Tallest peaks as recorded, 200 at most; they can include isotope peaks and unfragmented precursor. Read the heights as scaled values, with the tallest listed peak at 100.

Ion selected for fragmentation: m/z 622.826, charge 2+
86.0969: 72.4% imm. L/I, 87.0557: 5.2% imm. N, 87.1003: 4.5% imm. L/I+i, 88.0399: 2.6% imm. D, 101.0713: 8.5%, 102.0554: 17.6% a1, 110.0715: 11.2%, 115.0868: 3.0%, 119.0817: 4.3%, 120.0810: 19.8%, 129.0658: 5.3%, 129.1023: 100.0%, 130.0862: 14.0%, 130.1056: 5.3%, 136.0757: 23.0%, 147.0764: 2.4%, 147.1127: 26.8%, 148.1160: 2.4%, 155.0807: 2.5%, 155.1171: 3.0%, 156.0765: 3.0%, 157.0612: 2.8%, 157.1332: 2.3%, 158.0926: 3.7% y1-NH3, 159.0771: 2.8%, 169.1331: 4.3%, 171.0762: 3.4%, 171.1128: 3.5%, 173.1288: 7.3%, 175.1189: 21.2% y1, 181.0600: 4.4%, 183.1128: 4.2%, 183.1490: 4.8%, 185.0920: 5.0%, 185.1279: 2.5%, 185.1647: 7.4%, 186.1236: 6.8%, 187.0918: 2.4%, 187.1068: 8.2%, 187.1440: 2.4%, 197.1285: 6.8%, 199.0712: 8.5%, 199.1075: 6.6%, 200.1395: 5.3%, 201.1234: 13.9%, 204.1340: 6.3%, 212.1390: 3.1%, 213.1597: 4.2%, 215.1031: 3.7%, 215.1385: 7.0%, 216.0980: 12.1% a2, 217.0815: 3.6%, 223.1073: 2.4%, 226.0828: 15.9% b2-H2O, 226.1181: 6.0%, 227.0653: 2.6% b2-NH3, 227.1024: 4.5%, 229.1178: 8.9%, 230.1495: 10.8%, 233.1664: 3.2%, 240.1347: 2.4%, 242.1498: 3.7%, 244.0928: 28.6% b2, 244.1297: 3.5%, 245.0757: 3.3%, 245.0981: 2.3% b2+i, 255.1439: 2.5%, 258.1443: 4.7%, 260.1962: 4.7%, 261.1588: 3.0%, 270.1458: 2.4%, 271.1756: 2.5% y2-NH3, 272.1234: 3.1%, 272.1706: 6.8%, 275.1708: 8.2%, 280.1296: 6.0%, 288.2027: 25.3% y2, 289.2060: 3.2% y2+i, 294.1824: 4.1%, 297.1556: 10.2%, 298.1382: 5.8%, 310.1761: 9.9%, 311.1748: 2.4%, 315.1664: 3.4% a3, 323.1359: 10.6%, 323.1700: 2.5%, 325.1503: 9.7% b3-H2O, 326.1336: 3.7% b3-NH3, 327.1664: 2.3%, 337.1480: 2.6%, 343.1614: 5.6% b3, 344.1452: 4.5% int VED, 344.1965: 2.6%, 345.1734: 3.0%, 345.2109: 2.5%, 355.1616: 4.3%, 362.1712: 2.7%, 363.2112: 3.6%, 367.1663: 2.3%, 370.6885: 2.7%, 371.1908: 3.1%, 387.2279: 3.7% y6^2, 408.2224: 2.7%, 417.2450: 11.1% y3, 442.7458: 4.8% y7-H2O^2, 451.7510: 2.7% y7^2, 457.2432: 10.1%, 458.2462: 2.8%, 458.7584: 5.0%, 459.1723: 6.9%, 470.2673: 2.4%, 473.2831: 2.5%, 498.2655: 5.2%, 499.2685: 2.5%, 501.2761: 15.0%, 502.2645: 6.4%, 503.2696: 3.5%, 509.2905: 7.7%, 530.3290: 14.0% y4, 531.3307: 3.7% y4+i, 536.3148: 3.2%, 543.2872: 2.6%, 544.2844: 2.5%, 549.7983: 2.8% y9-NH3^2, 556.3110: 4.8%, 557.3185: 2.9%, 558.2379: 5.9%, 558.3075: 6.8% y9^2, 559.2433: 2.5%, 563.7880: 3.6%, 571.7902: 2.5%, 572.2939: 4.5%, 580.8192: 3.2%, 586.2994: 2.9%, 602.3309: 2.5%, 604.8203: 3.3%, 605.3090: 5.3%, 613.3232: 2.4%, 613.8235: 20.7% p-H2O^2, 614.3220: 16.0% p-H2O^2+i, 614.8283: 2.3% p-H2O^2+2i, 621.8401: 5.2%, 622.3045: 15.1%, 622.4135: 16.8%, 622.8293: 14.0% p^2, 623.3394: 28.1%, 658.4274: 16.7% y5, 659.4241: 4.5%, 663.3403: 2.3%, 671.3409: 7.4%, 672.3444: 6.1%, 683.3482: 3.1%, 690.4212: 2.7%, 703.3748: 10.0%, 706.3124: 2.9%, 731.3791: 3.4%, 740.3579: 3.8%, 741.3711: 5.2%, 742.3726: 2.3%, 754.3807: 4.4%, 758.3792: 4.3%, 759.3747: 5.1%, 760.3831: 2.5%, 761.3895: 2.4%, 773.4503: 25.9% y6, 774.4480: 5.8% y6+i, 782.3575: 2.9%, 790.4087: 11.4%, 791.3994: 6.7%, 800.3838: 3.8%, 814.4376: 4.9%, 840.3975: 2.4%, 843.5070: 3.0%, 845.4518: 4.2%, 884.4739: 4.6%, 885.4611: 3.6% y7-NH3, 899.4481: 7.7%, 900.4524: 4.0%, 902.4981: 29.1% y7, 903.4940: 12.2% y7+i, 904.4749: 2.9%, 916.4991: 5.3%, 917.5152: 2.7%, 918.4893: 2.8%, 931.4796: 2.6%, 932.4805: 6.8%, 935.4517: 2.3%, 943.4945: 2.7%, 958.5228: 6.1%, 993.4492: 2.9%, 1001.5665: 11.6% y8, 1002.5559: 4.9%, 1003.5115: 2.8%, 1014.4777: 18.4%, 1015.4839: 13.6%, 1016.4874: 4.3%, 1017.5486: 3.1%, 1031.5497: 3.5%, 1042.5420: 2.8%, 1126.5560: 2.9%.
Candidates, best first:
  ENVEDKLELR 0.99
Formula: C52H89N15O20
Theoretical neutral mass: 1243.6408 Da
Share of listed intensity explained: 32%
Bonds covered: 9 of 9
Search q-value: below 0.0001
Source protein: THO complex subunit 7 homolog (thoc7, Q6DGZ3)
Residues: 155-164
Measured neutral mass: 1243.637 Da
Residues whose order the peaks leave open: none

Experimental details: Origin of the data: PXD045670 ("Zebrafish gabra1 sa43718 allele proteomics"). In terms of species, the sample is from Danio rerio. Recorded for this sample: material: whole brain homogenate. Protease for the digest: trypsin. Instrument used: Q Exactive.